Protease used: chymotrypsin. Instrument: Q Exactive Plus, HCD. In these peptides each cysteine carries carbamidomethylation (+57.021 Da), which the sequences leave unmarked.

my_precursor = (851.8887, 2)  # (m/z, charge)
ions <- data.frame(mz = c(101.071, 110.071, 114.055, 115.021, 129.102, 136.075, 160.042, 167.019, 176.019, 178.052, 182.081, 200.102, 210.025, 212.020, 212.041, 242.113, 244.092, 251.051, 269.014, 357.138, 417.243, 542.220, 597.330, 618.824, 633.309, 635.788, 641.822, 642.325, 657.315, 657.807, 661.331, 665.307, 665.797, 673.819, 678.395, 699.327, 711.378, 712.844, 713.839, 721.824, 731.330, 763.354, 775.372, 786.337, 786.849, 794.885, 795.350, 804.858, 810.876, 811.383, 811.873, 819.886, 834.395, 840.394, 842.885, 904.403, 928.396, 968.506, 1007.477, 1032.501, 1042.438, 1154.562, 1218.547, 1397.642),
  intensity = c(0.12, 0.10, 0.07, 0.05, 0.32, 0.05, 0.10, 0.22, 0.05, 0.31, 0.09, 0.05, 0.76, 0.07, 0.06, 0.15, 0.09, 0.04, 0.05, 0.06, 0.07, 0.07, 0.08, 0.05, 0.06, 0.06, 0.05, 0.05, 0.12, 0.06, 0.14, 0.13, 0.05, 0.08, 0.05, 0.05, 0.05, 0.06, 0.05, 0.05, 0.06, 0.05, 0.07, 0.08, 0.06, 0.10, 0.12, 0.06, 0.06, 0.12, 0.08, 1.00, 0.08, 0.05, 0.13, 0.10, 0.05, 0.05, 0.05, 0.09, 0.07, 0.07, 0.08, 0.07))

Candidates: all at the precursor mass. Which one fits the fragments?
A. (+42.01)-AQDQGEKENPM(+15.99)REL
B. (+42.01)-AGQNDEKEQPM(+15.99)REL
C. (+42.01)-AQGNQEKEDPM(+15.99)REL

Chosen: A ((+42.01)-AQDQGEKENPM(+15.99)REL).

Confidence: 0.99
Fragment matches:
- Imm-Q, 101.07
- b1, 114.06
- b2, 242.11
- b3, 357.14
- y3, 417.24
- b5, 542.22
- y5-64, 597.33
- y11-64^2+, 641.82
- y11-64^2+ M+1, 642.33
- y5, 661.33
- y11-17^2+, 665.31
- y11^2+, 673.82
- y6-64, 711.38
- b12^2+, 721.82
- y12^2+, 731.33
- y6, 775.37
- b13^2+, 786.34
- y13-17^2+, 786.85
- y13^2+, 795.35
- precursor-64^2+, 819.89
- precursor-18^2+, 842.89
- y7, 904.40
- b8, 928.40
- y8-64, 968.51
- y8, 1032.50
- b9, 1042.44